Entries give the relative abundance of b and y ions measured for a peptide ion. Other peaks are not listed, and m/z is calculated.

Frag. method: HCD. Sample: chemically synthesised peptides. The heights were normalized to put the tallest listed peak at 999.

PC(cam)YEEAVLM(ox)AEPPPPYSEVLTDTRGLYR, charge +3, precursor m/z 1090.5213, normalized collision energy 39
175.119	576	y1
258.091	619	b2
383.222	352	y6++
421.154	268	b3
508.288	159	y4
550.197	253	b4
597.336	70	y10++
679.239	145	b5
705.373	165	y12++
750.276	204	b6
765.437	536	y6
835.431	224	y14++
849.345	145	b7
883.957	617	y15++
932.484	999	y16++
981.010	171	y17++
981.511	195	y8

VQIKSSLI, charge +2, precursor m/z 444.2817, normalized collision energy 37
132.102	769	y1
228.134	999	b2
245.186	124	y2
332.218	13	y3
341.218	156	b3
419.250	27	y4
469.313	28	b4
547.345	373	y5
556.345	61	b5
643.377	102	b6
660.429	177	y6
756.461	18	b7
788.488	26	y7

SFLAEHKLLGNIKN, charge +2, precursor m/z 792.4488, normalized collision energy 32
133.061	366	y1
235.108	999	b2
261.156	988	y2
348.192	661	b3
419.229	285	b4
658.388	237	y6
662.375	461	b12++
726.422	386	b13++
813.425	405	b7
899.567	345	y8
1036.626	439	y9
1039.594	467	b9
1210.658	271	b11

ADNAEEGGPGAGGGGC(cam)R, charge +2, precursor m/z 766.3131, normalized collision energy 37
175.119	92	y1
187.071	118	b2
301.114	346	b3
335.150	21	y2
372.151	154	b4
392.171	38	y3
394.677	81	y9++
423.188	19	y10++
449.193	51	y4
501.194	42	b5
506.214	97	y5
563.235	416	y6
616.260	6	y14++
630.237	7	b6
634.273	130	y7
691.294	103	y8
744.279	5	b8
788.347	655	y9
845.368	372	y10
902.390	999	y11
1031.432	601	y12
1160.475	331	y13
1231.512	72	y14
1345.555	10	y15

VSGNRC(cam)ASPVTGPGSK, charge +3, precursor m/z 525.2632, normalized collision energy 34
147.113	50	y1
187.108	120	b2
194.613	5	y4++
234.145	47	y2
273.648	5	y6++
291.166	19	y3
337.656	12	b6++
371.708	198	y8++
373.174	24	b7++
388.219	264	y4
416.690	36	b8++
445.241	301	y5
465.217	45	b9++
514.273	18	b5
514.751	4	b10++
546.288	647	y6
565.275	8	b11++
608.809	13	y12++
645.357	174	y7
665.830	22	y13++
674.304	24	b6
694.341	446	y14++
737.857	999	y15++
742.409	497	y8
745.341	83	b7
829.441	66	y9
832.373	234	b8
900.479	14	y10
929.426	56	b9
1028.494	9	b10
1060.509	10	y11

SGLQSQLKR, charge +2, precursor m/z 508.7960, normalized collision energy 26
145.061	39	b2
175.119	282	y1
258.145	271	b3
303.214	138	y2
380.227	293	y6++
386.203	129	b4
416.298	138	y3
436.769	451	y7++
465.280	296	y8++
473.235	40	b5
544.357	200	y4
601.294	38	b6
631.389	999	y5
714.378	64	b7
759.447	656	y6
842.473	16	b8
872.531	45	y7